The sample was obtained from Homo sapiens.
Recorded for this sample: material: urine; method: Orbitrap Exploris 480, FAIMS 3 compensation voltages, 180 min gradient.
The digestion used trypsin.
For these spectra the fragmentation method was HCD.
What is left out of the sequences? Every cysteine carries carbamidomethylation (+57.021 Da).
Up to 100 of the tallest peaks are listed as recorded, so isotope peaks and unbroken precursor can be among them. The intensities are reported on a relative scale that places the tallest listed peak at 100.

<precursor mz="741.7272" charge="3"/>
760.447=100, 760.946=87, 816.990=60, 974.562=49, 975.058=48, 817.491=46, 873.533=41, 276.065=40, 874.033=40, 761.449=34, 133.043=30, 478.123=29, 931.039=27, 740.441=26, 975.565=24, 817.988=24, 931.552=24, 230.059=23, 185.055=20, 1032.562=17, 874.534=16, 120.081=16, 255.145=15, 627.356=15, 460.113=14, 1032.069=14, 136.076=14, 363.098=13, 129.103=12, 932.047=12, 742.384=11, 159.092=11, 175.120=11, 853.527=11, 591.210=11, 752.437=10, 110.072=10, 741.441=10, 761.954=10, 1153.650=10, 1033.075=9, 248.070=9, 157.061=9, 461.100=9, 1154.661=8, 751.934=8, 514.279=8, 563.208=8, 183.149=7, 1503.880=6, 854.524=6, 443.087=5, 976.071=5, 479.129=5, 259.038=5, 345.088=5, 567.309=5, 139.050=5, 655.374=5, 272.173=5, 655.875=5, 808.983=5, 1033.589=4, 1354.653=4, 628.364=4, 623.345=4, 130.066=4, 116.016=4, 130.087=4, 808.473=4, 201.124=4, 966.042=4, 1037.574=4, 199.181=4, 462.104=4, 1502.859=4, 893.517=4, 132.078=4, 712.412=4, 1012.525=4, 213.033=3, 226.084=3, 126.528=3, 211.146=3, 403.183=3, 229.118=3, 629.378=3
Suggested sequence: CDSDILPLRNWLLLNQPR (firm)
Molecular formula: C98H159N29O28S | Monoisotopic mass: 2222.1630 Da | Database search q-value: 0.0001 | Protein match: Leucine-rich repeat-containing protein 15 (LRRC15, Q8TF66) | Precursor neutral mass: 2222.160 Da
Matched peaks: y12++ (760.45), y12++ isotope (760.95), y13++ (816.99), y16++ (974.56), y16++ isotope (975.06), y13++ isotope (817.49), y14++ (873.53), b2 (276.07), y14++ isotope (874.03), y12++ 2nd isotope (761.45), a1 (133.04), b4 (478.12), y15++ (931.04), y16++ 2nd isotope (975.57), y13++ 2nd isotope (817.99), y17++ isotope (1032.56), y14++ 2nd isotope (874.53), y2-NH3 (255.15), y5 (627.36), b4-H2O (460.11), y17++ (1032.07), b3 (363.10), Imm-W (159.09), y1 (175.12), y7 (853.53), b5 (591.21), y12-NH3++ isotope (752.44), y12++ 3rd isotope (761.95), y9 (1153.65), a2 (248.07), y9 isotope (1154.66), y12-NH3++ (751.93), y4 (514.28), int(LP-CO) (183.15), y7 isotope (854.52), y16++ 3rd isotope (976.07), b4 isotope (479.13), b3-H2O (345.09), y10++ (655.37), y2 (272.17), y10++ isotope (655.88), y5 isotope (628.36), y13-NH3++ (808.47), int(DI-CO) (201.12), y16-NH3++ (966.04), y12-NH3 (1502.86), int(LP) (211.15), int(DI) (229.12)